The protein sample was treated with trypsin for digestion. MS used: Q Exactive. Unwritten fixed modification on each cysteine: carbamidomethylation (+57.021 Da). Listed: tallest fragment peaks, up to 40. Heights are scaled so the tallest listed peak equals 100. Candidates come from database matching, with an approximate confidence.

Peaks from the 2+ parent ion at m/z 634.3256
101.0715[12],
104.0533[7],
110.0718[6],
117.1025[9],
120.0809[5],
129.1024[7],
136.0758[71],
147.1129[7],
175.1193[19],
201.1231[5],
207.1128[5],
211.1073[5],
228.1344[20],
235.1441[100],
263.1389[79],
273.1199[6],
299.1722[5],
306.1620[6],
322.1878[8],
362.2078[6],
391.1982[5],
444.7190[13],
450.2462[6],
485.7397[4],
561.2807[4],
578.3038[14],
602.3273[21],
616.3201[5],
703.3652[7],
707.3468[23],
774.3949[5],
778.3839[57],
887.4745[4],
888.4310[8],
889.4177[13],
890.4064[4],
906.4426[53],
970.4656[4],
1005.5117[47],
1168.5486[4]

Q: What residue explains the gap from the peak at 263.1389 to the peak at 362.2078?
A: Gap of 99.0689 observed, consistent with residue mass 99.0684 for valine (V).

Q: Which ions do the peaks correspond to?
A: a2 235.1441; b2 263.1389; immonium Y 136.0758; y6 778.3839; y7 906.4426; y8 1005.5117; y5 707.3468; int. VQ 228.1344; y1 175.1193; y4 578.3038; y7-NH3 889.4177; y7-H2O²⁺ 444.7190; immonium Q 101.0715; y2 322.1878; y7-H2O 888.4310; b3 362.2078; y3 450.2462; int. VQA 299.1722; int. YVQ 391.1982; immonium F 120.0809; y4-NH3 561.2807

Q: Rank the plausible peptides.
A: VYVQAEQQFR (prob. 99%)

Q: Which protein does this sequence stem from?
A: Efflux transporter, HAE1 family, inner membrane component (MXAN_5032, Q1D2D6), residues 766 to 775.

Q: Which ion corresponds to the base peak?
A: m/z 235.1441: a2, the first 2 residues (VY), charge 1+, minus CO.

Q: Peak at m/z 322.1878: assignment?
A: m/z 322.1878, ion y2, the last 2 residues (FR), charge 1+.